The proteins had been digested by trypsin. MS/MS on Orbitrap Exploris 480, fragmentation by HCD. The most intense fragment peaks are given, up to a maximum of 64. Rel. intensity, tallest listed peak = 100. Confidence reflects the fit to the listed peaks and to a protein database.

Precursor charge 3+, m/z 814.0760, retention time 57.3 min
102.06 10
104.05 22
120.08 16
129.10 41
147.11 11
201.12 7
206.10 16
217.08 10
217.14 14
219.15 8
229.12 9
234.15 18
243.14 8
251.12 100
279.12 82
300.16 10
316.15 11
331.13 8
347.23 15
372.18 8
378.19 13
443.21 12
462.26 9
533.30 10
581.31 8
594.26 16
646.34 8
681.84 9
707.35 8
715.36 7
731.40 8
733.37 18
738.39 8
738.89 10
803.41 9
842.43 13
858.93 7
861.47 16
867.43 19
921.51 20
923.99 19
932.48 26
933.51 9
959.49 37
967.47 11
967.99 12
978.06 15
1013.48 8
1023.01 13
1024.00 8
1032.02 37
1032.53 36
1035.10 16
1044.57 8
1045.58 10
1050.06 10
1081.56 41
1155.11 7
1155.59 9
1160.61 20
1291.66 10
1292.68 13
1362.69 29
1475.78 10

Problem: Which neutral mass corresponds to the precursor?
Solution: 2439.206 Da [(m/z − 1.00728) × 3].

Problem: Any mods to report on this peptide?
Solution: Yes, this peptide has oxidation on M1.

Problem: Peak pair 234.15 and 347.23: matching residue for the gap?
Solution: Measured gap 113.08 versus residue mass 113.08: a match to leucine or isoleucine (L/I).

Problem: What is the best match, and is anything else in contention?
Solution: M(+15.99)FVEALEEIAMDIAKEAADLSK
Match confidence: secure

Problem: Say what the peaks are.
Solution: 129.10: y1-H2O+ | 959.49: y18++ | 1362.69: y13+ | 104.05: M immonium | 1160.61: y11+ | 923.99: y17++ | 867.43: y16++ | 234.15: y2+ | 733.37: y7+ | 594.26: b5+ | 120.08: F immonium | 861.47: y8+ | 347.23: y3+ | 443.21: internal EALE | 147.11: y1+ | 316.15: internal DLS | 1045.58: y10+ | 738.89: y14++ iso1 | 533.30: y5+ | 300.16: internal VEA | 1291.66: y12+ | 1475.78: y14+ | 102.06: E immonium | 681.84: y13++ | 462.26: y4+ | 646.34: y12++ | 372.18: internal LEE | 738.39: y14++ | 707.35: b6+ | 1024.00: y19++ | 858.93: y16-NH3++ | 715.36: y7-H2O+

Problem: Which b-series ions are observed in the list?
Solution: b5 and b6.